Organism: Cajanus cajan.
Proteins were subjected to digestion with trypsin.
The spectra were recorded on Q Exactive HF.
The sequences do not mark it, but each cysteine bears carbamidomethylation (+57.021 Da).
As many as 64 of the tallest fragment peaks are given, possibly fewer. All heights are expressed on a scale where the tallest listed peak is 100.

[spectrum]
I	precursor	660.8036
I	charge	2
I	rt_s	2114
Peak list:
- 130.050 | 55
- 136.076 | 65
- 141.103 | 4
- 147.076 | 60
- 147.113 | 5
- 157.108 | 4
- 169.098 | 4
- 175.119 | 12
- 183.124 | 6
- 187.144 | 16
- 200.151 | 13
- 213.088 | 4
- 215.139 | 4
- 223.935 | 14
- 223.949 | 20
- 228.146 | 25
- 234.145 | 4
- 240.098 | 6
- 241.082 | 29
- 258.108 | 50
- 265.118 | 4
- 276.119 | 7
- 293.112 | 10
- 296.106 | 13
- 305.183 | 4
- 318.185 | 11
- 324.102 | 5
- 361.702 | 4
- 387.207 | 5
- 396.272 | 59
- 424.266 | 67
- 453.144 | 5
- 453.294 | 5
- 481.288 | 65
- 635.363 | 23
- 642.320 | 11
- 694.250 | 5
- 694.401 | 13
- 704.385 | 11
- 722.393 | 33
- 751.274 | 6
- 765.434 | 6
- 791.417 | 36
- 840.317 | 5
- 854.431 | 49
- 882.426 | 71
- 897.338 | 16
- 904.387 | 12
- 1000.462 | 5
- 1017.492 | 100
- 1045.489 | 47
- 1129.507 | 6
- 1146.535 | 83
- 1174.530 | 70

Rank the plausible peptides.
RAPVGPGSCYEQ [very high, 99%]

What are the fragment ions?
147.076 -> y1, 276.119 -> y2, 840.317 -> y7, 897.338 -> y8, 228.146 -> b2, 424.266 -> b4, 481.288 -> b5, 635.363 -> b7, 318.185 -> b7++, 722.393 -> b8, 361.702 -> b8++, 882.426 -> b9, 1045.489 -> b10, 1174.530 -> b11, 130.050 -> y1-NH3, 258.108 -> y2-H2O, 704.385 -> b8-H2O, 200.151 -> a2, 396.272 -> a4, 453.294 -> a5, 694.401 -> a8, 854.431 -> a9, 1017.492 -> a10, 1146.535 -> a11, 141.103 -> int AP-CO, 169.098 -> int AP, 265.118 -> int YE-CO, 293.112 -> int YE, 296.106 -> int CY-CO, 324.102 -> int CY, 453.144 -> int CYE, 694.250 -> int PGSCYE, 136.076 -> immonium Y

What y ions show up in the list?
y1, y2, y7 and y8.